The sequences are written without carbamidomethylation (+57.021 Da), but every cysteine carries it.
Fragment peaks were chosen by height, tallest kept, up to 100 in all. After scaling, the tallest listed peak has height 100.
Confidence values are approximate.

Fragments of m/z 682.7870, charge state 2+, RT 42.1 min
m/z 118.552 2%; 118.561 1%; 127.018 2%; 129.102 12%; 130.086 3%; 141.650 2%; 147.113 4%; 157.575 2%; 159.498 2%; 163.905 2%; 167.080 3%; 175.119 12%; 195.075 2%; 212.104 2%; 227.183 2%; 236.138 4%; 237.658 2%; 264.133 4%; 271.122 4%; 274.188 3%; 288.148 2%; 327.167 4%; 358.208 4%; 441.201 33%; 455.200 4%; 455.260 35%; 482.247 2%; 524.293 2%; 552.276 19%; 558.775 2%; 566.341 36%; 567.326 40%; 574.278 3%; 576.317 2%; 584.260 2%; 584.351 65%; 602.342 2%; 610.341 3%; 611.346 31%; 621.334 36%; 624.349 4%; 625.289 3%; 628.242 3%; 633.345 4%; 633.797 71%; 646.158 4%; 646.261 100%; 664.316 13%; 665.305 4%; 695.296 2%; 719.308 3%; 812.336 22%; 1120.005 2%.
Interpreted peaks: 147.113 -> y1, 358.208 -> y3, 455.260 -> y4, 719.308 -> y6, 288.148 -> b2, 646.261 -> b6, 129.102 -> y1-H2O, 130.086 -> y1-NH3, 621.334 -> y6-H3PO4, 271.122 -> b2-NH3, 628.242 -> b6-H2O, 812.336 -> b8-H3PO4, 455.200 -> b9-H3PO4^2+, 633.797 -> prec-H3PO4^2+, 212.104 -> internal-PN
Best match: MRDAGDPS(ph)PPNK
Estimated probability: 99%
Formula: C52H86N17O22PS
Mass error: +0.2 ppm
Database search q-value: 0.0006
Protein match: WW domain-containing adapter protein with coiled-coil (WAC, Q9BTA9)
Residues: 46-57
Order not fixed by the main ion series: M1-R2, D3-D6, P7-S8, P10-N11

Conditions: Species sampled: Homo sapiens. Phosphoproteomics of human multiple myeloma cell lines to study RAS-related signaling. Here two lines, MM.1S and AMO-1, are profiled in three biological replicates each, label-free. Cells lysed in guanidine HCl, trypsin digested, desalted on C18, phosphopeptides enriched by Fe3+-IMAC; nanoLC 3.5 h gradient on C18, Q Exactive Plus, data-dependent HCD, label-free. Sample details: health: multiple myeloma; strain: AMO-1; extract: phosphopeptide enrichment (Fe3+-IMAC). Protease for the digest: trypsin. The spectra come from Q Exactive Plus, and fragmentation was by HCD.